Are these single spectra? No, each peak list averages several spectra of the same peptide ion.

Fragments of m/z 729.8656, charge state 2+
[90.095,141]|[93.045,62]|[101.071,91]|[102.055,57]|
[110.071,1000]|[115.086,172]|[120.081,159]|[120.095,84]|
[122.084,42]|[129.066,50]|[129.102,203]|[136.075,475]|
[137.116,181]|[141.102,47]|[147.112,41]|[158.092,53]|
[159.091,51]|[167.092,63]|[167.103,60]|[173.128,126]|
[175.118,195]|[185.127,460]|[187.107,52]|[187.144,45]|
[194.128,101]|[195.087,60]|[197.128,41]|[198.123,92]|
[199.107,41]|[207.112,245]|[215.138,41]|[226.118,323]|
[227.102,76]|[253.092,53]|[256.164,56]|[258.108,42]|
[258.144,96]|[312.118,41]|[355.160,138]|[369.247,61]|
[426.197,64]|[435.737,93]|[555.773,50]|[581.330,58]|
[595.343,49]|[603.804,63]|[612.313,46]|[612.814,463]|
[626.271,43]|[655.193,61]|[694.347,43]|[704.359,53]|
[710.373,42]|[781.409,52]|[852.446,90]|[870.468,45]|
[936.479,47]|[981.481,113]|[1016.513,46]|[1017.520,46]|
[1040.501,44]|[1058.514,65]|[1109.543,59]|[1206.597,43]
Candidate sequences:
  AYPQEAAEFTR(+10.01)R(+10.01): 0.90
Modifications: a heavy SILAC label on R11 and a heavy SILAC label on R12 | Calculated mass: 1457.7166 Da | Matched intensity: 35% | Species: Escherichia coli
Assigned peaks:
- Imm-Q, 101.071
- Imm-E, 102.055
- Imm-F, 120.081
- Imm-Y, 136.075
- y1, 185.127
- a2, 207.112
- PQE internal, 355.160
- PQEA internal, 426.197
- y7(2+), 435.737
- y9-NH3(2+), 555.773
- y10-H2O(2+), 603.804
- y10(2+), 612.814
- PQEAAE internal, 626.271
- y11(2+), 694.347
- y7, 870.468

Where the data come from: Source organism: Escherichia coli. Spectra were acquired by HCD fragmentation.